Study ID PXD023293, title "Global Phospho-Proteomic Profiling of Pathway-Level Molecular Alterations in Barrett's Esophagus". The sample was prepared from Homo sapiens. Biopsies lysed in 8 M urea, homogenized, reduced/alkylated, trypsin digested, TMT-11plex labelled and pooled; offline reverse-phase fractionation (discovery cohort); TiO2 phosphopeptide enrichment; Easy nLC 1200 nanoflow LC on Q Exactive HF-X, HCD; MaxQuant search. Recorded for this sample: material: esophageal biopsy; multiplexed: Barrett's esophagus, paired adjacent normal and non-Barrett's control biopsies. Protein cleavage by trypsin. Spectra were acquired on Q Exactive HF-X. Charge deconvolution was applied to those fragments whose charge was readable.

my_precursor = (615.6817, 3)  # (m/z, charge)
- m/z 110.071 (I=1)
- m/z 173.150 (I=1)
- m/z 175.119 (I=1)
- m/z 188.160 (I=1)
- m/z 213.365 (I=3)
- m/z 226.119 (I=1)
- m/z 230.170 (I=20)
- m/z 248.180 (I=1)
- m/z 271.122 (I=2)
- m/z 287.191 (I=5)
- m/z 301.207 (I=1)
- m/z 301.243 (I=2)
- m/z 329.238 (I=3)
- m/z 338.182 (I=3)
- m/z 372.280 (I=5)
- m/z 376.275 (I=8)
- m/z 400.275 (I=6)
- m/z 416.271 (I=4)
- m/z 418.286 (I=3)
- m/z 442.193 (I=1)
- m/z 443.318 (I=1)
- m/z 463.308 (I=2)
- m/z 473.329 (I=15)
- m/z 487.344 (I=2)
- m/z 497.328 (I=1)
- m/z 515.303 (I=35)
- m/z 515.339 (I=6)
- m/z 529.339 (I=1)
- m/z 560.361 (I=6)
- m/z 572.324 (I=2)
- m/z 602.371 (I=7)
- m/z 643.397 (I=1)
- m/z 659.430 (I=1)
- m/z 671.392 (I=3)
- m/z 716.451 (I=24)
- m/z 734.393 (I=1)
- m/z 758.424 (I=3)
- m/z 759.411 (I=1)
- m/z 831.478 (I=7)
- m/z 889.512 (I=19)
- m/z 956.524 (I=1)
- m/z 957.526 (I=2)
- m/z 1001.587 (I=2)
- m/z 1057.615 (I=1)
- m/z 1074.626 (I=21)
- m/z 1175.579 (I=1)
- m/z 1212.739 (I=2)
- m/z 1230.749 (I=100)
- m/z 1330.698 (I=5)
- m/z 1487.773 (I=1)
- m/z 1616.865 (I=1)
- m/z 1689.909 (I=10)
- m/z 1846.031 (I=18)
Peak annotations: 376.275 (y1 +K(+229.16)), 602.371 (y3 +PE), 889.512 (y5 +MR), 1330.698 (y9), 329.238 (b1 +(+229.16)-V), 416.271 (b2 +S), 515.339 (b3 +V), 956.524 (b7), 497.328 (b3-H2O), 301.243 (a1), 487.344 (a3), 230.170 (tag ion)
Best match: (+229.16)-VSVPQTDMRPEK(+229.16) 98%
Modified residues: a TMT 6/10/11-plex tag on the N-terminus and a TMT 6/10/11-plex tag on K12 | Formula: C74[13C]8H139N19[15N]2O24S | Error: +0.1 ppm | Explained intensity: 21% | Backbone bonds with an ion: 6 of 11 | Protein's organism: Homo sapiens